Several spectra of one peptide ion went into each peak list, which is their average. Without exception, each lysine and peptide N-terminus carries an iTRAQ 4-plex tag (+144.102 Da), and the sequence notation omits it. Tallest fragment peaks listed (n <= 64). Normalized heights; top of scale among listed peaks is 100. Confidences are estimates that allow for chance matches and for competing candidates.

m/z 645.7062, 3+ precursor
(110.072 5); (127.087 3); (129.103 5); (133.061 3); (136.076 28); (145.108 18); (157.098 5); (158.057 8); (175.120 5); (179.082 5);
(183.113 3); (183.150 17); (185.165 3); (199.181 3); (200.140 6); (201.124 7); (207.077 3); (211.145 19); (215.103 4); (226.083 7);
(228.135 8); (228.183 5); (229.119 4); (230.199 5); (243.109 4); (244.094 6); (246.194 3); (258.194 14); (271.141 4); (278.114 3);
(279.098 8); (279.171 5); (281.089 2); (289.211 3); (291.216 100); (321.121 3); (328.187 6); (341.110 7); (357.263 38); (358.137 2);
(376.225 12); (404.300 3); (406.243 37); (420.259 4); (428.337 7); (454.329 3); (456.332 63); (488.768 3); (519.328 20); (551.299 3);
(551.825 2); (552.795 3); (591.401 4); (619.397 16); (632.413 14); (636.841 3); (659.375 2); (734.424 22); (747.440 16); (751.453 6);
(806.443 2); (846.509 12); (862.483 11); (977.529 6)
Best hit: IVVYDQNIVDLIDK (0.99)
Formula: C83[13C]6H147N19[15N]2O26
Share of listed intensity explained: 73%
Explained peaks: 291.216 [y1] | 406.243 [y2] | 519.328 [y3] | 632.413 [y4] | 747.440 [y5] | 846.509 [y6] | 258.194 [b1] | 357.263 [b2] | 456.332 [b3] | 619.397 [b4] | 734.424 [b5] | 862.483 [b6] | 230.199 [a1] | 428.337 [a3] | 591.401 [a4] | 200.140 [internal-NI-CO] | 201.124 [internal-DL-CO] | 215.103 [internal-VD] | 228.135 [internal-NI] | 229.119 [internal-DL] | 243.109 [internal-QN] | 244.094 [internal-DQ] | 279.098 [internal-YD] | 328.187 [internal-IVD] | 358.137 [internal-DQN] | 136.076 [imm. Y] | 145.108 [cleaved tag]

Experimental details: Sample from Plasmodium falciparum. Fragmented by HCD.